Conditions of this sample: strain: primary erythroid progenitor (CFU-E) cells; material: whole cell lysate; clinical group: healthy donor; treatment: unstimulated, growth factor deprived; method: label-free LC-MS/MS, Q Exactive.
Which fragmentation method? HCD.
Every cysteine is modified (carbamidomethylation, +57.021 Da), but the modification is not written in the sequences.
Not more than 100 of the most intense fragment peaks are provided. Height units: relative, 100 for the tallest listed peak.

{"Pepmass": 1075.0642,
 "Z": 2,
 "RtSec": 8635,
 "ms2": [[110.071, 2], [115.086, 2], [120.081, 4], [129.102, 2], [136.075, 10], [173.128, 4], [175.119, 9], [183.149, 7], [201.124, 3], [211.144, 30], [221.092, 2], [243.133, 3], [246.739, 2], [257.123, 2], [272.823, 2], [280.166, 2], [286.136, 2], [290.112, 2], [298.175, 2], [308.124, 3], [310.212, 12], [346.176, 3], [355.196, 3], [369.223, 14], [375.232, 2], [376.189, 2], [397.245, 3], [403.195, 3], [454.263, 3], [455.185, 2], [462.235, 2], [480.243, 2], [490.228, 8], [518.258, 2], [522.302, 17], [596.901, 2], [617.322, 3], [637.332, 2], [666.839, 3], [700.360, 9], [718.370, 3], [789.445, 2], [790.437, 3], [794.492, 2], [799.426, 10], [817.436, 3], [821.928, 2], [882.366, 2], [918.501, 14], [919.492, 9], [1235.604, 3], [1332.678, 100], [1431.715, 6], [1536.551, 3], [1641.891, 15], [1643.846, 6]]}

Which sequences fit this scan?
SLYGSPLVPSTEPALDFSLR, 99%

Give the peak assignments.
m/z 120.081: immonium F
m/z 136.075: immonium Y
m/z 173.128: a2
m/z 175.119: y1
m/z 183.149: int(PL-CO)
m/z 201.124: b2
m/z 211.144: int(PL)
m/z 221.092: int(YG)
m/z 280.166: int(SPL-H2O)
m/z 286.136: int(PST)
m/z 290.112: int(YGS-H2O)
m/z 298.175: int(SPL)
m/z 308.124: int(YGS)
m/z 310.212: int(PLV)
m/z 346.176: b3-H2O
m/z 355.196: int(GSPL)
m/z 375.232: y3
m/z 397.245: int(SPLV)
m/z 403.195: b4-H2O
m/z 490.228: b5-H2O
m/z 522.302: y4
m/z 637.332: y5
m/z 666.839: y12 2+
m/z 700.360: b7-H2O
m/z 718.370: b7
m/z 789.445: a8
m/z 799.426: b8-H2O
m/z 817.436: b8
m/z 918.501: y8
m/z 1235.604: y11
m/z 1332.678: y12
m/z 1641.891: y15

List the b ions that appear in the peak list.
b2, b7 and b8.

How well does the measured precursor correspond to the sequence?
Expected m/z 1075.0624; deviation +1.7 ppm.

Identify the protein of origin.
Zinc finger protein Gfi-1b (GFI1B, Q5VTD9), residues 136 to 155.